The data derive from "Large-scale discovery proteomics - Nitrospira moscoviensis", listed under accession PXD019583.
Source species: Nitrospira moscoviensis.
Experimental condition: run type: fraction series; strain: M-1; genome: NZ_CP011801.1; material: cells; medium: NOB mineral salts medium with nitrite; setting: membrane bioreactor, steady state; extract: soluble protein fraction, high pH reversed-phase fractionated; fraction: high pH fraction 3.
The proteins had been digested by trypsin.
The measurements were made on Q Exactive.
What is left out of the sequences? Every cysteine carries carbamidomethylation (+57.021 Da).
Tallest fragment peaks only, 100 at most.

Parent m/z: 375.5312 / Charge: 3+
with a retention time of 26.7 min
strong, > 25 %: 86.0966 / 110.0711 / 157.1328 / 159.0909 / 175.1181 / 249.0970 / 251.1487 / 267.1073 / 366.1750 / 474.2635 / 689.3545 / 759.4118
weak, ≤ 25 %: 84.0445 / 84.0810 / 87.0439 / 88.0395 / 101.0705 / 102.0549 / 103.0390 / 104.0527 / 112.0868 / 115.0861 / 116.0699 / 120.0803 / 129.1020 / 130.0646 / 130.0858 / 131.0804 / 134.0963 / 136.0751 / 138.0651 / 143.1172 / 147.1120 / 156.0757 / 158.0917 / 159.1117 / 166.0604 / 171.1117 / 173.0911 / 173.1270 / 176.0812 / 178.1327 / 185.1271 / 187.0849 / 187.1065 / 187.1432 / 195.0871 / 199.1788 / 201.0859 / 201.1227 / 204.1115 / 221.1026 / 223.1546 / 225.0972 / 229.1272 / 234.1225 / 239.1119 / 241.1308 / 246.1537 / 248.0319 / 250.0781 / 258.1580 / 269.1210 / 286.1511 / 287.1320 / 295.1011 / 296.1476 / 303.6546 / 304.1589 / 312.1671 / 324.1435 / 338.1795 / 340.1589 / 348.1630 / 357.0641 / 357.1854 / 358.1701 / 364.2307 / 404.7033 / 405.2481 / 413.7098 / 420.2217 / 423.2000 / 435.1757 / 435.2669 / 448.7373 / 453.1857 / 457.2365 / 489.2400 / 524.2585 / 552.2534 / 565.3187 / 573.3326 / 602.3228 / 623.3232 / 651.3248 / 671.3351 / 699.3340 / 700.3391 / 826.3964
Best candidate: VEHWVVAER, probability 99%
Mods: none
Calculated mass: 1123.5774 Da
Error: -5.0 ppm
Share of listed intensity explained: 39%
Bonds covered: 6 of 8
Organism: Nitrospira moscoviensis
Neutral mass: 1123.572 Da
Residues whose order the peaks leave open: V1-E2, V6-A7
What each peak is: immonium E-H2O (84.04); immonium E (102.05); immonium H (110.07); immonium R-NH3 (112.09); y1-NH3 (158.09); immonium W (159.09); y1 (175.12); a2 (201.12); y2-H2O (286.15); y2-NH3 (287.13); y2 (304.16); a3 (338.18); b3-H2O (348.16); y3-H2O (357.19); y3-NH3 (358.17); b3 (366.18); int. EHW-H2O (435.18); y7^2 (448.74); int. EHW (453.19); y4-NH3 (457.24); y4 (474.26); a4 (524.26); b4 (552.25); y5 (573.33); a5 (623.32); b5 (651.32); y6 (759.41)